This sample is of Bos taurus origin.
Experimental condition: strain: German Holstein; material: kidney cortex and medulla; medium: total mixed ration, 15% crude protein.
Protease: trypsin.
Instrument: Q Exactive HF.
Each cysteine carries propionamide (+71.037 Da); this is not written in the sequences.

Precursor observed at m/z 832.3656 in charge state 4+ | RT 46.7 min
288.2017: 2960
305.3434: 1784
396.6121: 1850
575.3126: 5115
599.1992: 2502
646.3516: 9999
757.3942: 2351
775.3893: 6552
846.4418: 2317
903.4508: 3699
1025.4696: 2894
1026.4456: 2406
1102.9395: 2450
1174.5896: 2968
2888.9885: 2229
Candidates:
#1 TAMSTPHVAEPAENEQDEQDENGAEASAELR	about even
Fragment ions:
y(2) 288.2017
y(5) 575.3126
y(6) 646.3516
y(7) 775.3893
y(9) 903.4508
b(10) 1025.4696